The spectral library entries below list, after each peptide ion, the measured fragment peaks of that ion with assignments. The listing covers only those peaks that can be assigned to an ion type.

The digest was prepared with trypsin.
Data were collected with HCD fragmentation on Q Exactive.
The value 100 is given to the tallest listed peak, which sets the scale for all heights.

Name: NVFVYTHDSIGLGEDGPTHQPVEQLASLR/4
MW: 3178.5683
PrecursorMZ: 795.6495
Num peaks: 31
110.0712 20 H immonium
120.0808 24 F immonium
136.0755 20 Y immonium
175.1182 12 y(1)
186.1236 100 a(2)
214.1183 33 b(2)
219.1491 8 int. VF-CO
228.1327 6 int. GLG
240.0966 8 int. EQ-H2O
247.1438 7 int. VF
258.1079 7 int. EQ
266.1240 7 int. HQ
361.1862 8 b(3)
446.2681 9 y(4)
559.3563 5 y(5)
639.3430 6 y(11)++
687.4089 9 y(6)
758.4018 5 y(14)-NH3++
766.9100 22 y(14)++
816.4493 8 y(7)
819.4075 8 y(23)+++
824.4202 7 y(15)++
917.4553 11 y(17)++
989.4766 8 y(27)+++
1002.4949 13 y(19)++
1012.5765 59 y(9)
1020.4695 4 b(19)++
1102.5671 6 y(21)++
1140.6150 11 y(10)
1160.0697 8 y(22)++
1160.5682 12 y(22)++ isotope
Confidence in the match: 99%

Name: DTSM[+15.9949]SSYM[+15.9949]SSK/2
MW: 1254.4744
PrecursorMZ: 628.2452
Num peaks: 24
129.1024 81 y(1)-H2O
130.0863 32 y(1)-NH3
136.0757 20 Y immonium
147.1127 72 y(1)
189.0866 74 a(2)
199.0712 50 b(2)-H2O
217.0816 25 b(2)
234.1442 22 y(2)
286.1038 42 b(3)-H2O
321.1774 40 y(3)
404.2118 21 y(4)-CH4SO
468.2094 28 y(4)
488.2066 12 y(9)-CH4SO++
511.2047 14 y(9)-H2O++
520.2087 12 y(9)++
631.2755 18 y(5)
654.3052 21 y(6)-CH4SO
718.3111 41 y(6)
741.3394 57 y(7)-CH4SO
787.3244 20 y(7)-H2O
805.3386 100 y(7)
952.3735 17 y(8)
975.4012 20 y(9)-CH4SO
1039.3984 21 y(9)
Confidence in the match: 99%

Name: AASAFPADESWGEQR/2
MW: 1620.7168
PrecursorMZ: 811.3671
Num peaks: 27
120.0806 13 F immonium
143.0815 10 b(2)
159.0770 5 int. AS
169.0971 5 int. PA
175.1187 9 y(1)
212.1025 20 b(3)-H2O
219.1127 7 int. AF
230.1130 11 b(3)
245.1279 7 int. FP
283.1398 32 b(4)-H2O
288.1332 5 int. SAF-H2O
301.1502 14 b(4)
303.1769 14 y(2)
306.1443 5 int. SAF
377.1790 7 int. ASAF
403.1969 6 int. SAFP
430.2081 4 b(5)-H2O
489.2407 8 y(4)
587.7574 17 y(10)++
661.2953 4 y(11)++
675.3209 4 y(5)
762.3510 9 y(6)
891.3934 19 y(7)
1006.4203 9 y(8)
1077.4586 12 y(9)
1174.5094 100 y(10)
1321.5790 9 y(11)
Confidence in the match: 99%